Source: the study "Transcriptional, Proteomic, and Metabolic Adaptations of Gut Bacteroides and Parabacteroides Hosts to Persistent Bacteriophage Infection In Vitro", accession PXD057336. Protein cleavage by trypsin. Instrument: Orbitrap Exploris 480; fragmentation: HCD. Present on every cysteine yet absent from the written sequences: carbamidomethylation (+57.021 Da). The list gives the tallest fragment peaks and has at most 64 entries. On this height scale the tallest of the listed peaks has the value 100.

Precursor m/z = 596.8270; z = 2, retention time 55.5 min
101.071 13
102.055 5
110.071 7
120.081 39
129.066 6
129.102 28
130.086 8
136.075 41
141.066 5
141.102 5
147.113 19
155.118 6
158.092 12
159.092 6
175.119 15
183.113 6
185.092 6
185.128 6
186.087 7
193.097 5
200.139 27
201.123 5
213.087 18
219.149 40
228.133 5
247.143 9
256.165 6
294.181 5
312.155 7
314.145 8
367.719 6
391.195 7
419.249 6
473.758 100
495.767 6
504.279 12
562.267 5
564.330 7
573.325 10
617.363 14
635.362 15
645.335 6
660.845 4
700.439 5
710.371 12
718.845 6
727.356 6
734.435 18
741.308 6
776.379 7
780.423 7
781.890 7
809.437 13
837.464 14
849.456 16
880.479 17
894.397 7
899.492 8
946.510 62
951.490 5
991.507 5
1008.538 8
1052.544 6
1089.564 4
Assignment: FVPDVANFKR, probability 99%
PTMs: none | Calculated mass: 1191.6400 Da | Precursor error: -0.5 ppm | Intensity explained: 46% | Stretches of unproven order: F1-V2, N7-K9
Fragment annotation:
473.758  y(8)^2+
946.510  y(8)
219.149  a(2)
120.081  Imm-F
734.435  y(6)
213.087  int(PD)
849.456  y(7)
175.119  y(1)
635.362  y(5)
158.092  y(1)-NH3
247.143  b(2)
564.330  y(4)
312.155  int(VPD)
367.719  y(6)^2+
185.092  int(PD-CO)
Probable co-eluting peptide: NAQAVAEYLSK (2+, m/z 597.31): y(1) 147.113, b(2) 186.087, b(3) 314.145, y(6) 710.371, y(7) 809.437, y(8) 880.479, y(9) 1008.538